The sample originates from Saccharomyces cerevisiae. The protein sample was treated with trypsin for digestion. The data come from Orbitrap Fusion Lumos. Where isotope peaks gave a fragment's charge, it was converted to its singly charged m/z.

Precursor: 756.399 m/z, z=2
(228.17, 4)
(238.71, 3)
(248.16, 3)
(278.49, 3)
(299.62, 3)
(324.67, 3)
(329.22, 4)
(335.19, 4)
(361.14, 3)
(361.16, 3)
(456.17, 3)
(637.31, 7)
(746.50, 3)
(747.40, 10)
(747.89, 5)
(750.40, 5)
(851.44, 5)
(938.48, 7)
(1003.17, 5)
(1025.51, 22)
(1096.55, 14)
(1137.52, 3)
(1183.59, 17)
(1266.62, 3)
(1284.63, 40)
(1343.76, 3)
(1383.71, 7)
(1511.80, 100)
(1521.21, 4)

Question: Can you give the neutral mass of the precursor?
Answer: Mass (neutral) 1510.783 Da, computed as (m/z − 1.00728) × 2.

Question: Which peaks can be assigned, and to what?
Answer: 248.16 (y2), 335.19 (y3), 637.31 (y6), 750.40 (y7), 851.44 (y8), 938.48 (y9), 1025.51 (y10), 1096.55 (y11), 1183.59 (y12), 1284.63 (y13), 1383.71 (y14), 228.17 (b2), 329.22 (b3), 1266.62 (y13-H2O), 747.40 (precursor-H2O++), 747.89 (precursor-NH3++), 1511.80 (precursor)

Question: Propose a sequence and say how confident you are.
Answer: KVTSASSTISNTSTK (prob. 0.99)

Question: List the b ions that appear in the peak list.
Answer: b2 and b3.